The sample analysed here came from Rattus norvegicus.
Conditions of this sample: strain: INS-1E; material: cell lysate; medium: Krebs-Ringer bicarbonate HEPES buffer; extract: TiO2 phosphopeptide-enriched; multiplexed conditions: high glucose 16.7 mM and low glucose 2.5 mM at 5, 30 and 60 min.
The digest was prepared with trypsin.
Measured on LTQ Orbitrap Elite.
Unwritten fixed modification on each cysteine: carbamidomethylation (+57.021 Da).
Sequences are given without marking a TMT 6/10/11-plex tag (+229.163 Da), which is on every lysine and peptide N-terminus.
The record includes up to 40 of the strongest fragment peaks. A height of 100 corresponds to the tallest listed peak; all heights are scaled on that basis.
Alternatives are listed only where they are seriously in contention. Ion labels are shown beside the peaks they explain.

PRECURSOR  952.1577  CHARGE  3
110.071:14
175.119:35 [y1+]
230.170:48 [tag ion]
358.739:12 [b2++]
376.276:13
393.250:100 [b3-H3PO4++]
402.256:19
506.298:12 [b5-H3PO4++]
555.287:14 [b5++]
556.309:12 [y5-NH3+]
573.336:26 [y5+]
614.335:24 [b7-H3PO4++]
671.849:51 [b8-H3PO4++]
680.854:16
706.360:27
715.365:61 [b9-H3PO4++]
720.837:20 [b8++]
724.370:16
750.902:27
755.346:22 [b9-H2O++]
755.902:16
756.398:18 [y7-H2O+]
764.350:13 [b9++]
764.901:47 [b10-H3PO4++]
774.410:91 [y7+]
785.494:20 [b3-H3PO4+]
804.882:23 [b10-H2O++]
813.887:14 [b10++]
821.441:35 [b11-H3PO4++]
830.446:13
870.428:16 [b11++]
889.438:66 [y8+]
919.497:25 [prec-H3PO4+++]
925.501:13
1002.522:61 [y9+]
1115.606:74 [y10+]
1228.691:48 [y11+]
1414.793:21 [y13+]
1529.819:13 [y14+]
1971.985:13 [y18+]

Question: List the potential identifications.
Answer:
- EKS[Phospho]PETDDSVILIDSNPTSIR (0.99)

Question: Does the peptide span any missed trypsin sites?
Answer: After K2; 1 in total.

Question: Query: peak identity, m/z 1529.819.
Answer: m/z 1529.819 = y14+; the last 14 residues (DSVILIDSNPTSIR), charge 1+.

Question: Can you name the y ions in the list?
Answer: y1, y5, y7, y8, y9, y10, y11, y13, y14 and y18.